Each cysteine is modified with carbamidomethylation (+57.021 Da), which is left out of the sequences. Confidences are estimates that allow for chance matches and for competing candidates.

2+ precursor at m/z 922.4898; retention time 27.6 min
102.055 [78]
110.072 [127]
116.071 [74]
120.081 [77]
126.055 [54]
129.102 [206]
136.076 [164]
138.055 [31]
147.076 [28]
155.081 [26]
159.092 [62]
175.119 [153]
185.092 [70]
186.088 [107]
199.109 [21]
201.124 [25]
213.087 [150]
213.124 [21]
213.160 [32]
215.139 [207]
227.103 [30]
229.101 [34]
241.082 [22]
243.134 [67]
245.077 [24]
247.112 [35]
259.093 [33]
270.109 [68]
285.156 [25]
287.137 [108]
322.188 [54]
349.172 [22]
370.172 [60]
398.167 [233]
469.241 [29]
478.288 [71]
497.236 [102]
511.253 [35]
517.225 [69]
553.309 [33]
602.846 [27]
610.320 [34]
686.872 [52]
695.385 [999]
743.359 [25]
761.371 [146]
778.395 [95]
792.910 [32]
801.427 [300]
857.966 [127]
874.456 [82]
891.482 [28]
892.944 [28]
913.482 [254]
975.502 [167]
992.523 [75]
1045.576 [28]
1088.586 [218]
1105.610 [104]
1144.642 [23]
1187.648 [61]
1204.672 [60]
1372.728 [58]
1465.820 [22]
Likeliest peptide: ELPDGQVITIGNERFR (prob. 0.99)
Modifications: none; Intensity explained: 75%; Precursor neutral mass: 1842.965 Da
Marked peaks:
102.055 [78] a1
110.072 [127] unassigned
116.071 [74] unassigned
120.081 [77] imm F
126.055 [54] unassigned
129.102 [206] unassigned
136.076 [164] unassigned
138.055 [31] unassigned
147.076 [28] unassigned
155.081 [26] unassigned
159.092 [62] unassigned
175.119 [153] y1
185.092 [70] int(PD-CO)
186.088 [107] int(GQ)
199.109 [21] unassigned
201.124 [25] unassigned
213.087 [150] int(PD)
213.124 [21] unassigned
213.160 [32] int(VI)
215.139 [207] a2
227.103 [30] unassigned
229.101 [34] unassigned
241.082 [22] unassigned
243.134 [67] b2
245.077 [24] unassigned
247.112 [35] unassigned
259.093 [33] unassigned
270.109 [68] int(PDG)
285.156 [25] int(GQV)
287.137 [108] unassigned
322.188 [54] y2
349.172 [22] unassigned
370.172 [60] unassigned
398.167 [233] int(PDGQ)
469.241 [29] unassigned
478.288 [71] y3
497.236 [102] int(PDGQV)
511.253 [35] unassigned
517.225 [69] unassigned
553.309 [33] y9^2+
602.846 [27] y10^2+
610.320 [34] int(PDGQVI)
686.872 [52] y12-NH3^2+
695.385 [999] y12^2+
743.359 [25] unassigned
761.371 [146] y6-NH3
778.395 [95] y6
792.910 [32] y14-NH3^2+
801.427 [300] y14^2+
857.966 [127] y15^2+
874.456 [82] y7-NH3
891.482 [28] y7
892.944 [28] unassigned
913.482 [254] precursor-H2O^2+
975.502 [167] y8-NH3
992.523 [75] y8
1045.576 [28] unassigned
1088.586 [218] y9-NH3
1105.610 [104] y9
1144.642 [23] unassigned
1187.648 [61] y10-NH3
1204.672 [60] y10
1372.728 [58] y12-NH3
1465.820 [22] unassigned

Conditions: Origin (species): Homo sapiens. Sample details: strain: EBV-transformed B-lymphoblastoid cell line; material: cells; medium: RPMI with 10% fetal calf serum; extract: HLA-DQ bound peptides, anti-DQ affinity purification and acid elution; method: nano-LC C18, Q Exactive data-dependent acquisition, positive mode. Fragmentation | HCD.